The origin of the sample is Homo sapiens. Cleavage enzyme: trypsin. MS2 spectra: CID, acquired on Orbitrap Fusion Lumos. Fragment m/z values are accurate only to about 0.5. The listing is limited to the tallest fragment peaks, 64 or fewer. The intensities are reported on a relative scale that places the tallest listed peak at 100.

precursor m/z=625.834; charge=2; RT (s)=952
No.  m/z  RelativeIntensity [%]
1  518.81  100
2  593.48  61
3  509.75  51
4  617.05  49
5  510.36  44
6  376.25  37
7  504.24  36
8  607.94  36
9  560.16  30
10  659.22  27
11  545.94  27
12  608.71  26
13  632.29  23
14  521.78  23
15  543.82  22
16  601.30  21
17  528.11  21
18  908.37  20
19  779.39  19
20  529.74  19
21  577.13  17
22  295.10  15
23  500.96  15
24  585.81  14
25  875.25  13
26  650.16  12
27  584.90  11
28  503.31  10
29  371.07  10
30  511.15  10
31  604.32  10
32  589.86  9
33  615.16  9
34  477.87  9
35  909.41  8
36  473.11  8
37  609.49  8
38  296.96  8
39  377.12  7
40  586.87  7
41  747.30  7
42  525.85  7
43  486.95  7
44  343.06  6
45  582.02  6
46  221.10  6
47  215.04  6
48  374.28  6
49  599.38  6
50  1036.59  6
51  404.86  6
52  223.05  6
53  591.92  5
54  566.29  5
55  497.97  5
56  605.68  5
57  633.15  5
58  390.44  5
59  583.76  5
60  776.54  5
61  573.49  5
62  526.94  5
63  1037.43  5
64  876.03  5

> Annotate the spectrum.
* 215.04 = b2
* 343.06 = b3
* 376.25 = y1
* 377.12 = y1 isotope
* 504.24 = y2
* 509.75 = y6-H2O++
* 518.81 = y6++
* 617.05 = precursor-H2O++
* 632.29 = y3
* 633.15 = y3 isotope
* 747.30 = b6
* 779.39 = y4
* 875.25 = b7
* 908.37 = y5
* 909.41 = y5 isotope
* 1036.59 = y6
* 1037.43 = y6 isotope

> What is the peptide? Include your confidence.
TIQEM(ox)QQK(tmt) (99%)

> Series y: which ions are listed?
y1, y2, y3, y4, y5 and y6.

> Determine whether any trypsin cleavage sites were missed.
The peptide contains none.

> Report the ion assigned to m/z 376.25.
The peak at m/z 376.25 belongs to y1, i.e. the last residue (K), charge 1+.

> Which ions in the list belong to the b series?
b2, b3, b6 and b7.